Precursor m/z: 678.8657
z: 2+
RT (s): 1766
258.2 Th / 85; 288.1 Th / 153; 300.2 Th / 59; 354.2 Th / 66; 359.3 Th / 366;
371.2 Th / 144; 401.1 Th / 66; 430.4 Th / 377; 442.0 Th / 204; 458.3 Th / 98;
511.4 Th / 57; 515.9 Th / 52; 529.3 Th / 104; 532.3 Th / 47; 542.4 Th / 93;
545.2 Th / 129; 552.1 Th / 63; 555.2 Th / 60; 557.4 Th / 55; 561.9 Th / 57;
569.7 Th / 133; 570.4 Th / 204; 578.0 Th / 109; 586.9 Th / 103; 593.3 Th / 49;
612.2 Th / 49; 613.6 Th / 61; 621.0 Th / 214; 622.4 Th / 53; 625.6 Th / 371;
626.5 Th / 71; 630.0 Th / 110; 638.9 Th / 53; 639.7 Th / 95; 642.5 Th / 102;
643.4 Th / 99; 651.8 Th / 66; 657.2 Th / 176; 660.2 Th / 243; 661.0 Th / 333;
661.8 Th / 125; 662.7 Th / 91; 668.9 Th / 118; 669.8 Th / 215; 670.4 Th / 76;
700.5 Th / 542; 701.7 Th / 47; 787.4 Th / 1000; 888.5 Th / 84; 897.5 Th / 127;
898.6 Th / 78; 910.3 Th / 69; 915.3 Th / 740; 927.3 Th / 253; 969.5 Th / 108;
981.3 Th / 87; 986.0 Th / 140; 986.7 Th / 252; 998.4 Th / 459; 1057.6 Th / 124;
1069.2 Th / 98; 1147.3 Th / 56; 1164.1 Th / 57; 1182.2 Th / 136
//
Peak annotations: 288.1 (y2) | 359.3 (y3) | 430.4 (y4) | 529.3 (y5) | 700.5 (y7) | 787.4 (y8) | 915.3 (y9) | 458.3 (y9 2+) | 986.7 (y10) | 1057.6 (y11) | 586.9 (y12 2+) | 622.4 (y13 2+) | 300.2 (b3) | 371.2 (b4) | 442.0 (b5) | 570.4 (b6) | 657.2 (b7) | 927.3 (b10) | 998.4 (b11) | 511.4 (y5-H2O) | 897.5 (y9-H2O) | 969.5 (y10-NH3) | 552.1 (b6-H2O) | 910.3 (b10-NH3) | 981.3 (b11-NH3) | 542.4 (a6) | 669.8 (parent-H2O 2+) | 898.6 (y9-H2O 13C)
Best hit: LADAAQSGNVAALR - 99%
Mods: none
Calculated monoisotopic mass: 1355.7157 Da
Mass error: +0.8 ppm
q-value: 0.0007
Precursor neutral mass: 1355.717 Da

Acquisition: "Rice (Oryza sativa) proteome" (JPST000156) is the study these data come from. organism=Oryza sativa. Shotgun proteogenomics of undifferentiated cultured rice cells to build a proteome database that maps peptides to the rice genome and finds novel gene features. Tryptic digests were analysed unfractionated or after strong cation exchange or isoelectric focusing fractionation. Protease for the digest: trypsin. The mass spectrometer used was LTQ Orbitrap, with CID as the fragmentation method. The fragment scans are low resolution (about ±0.5 m/z).